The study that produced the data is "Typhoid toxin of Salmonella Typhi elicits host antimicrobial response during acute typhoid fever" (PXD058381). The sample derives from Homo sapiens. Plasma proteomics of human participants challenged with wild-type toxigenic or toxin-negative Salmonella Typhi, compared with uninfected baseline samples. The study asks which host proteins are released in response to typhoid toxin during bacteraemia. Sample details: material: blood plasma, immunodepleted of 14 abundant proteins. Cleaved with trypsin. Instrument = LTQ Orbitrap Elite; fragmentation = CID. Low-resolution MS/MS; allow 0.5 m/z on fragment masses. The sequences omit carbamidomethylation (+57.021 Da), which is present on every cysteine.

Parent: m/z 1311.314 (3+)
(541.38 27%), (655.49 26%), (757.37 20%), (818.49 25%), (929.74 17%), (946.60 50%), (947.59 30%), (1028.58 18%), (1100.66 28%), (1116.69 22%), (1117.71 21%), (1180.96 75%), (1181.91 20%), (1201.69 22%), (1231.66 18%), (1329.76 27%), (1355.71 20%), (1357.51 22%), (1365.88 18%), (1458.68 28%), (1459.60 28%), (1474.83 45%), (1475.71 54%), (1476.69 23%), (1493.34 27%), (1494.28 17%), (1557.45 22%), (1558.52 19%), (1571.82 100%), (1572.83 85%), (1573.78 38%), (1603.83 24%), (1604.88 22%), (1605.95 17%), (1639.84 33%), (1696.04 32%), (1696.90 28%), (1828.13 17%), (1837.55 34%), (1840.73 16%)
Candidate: GGASEHITTLAYQELPTADLMQEWGDAVQYNPAIIK picked at isotope +1, fairly confident, 90%
Modified residues: none
Chemical formula: C175H268N44O57S
Intensity explained: 68%
Protein match: Complement component C8 beta chain (C8B, P07358)
Position in protein: 429-464
Organism: Homo sapiens
Precursor neutral mass: 3930.920 Da (M+1 peak)
Peak identities:
  541.38 y5+
  655.49 y6+
  818.49 y7+
  946.60 y8+
  1116.69 y10+
  1231.66 y11+
  1474.83 y13+
  1603.83 y14+
  1180.96 y21++
  1365.88 y24++
  1639.84 y29++
  1201.69 b12+
  1329.76 b13+
  1458.68 b14+
  1571.82 b15+
  1100.66 b21++
  1493.34 b28++
  1557.45 b29++
  1696.04 b31++
  1028.58 y9-NH3+
  947.59 y8+ M+1
  1459.60 b14+ M+1
  1572.83 b15+ M+1
  1604.88 y14+ M+1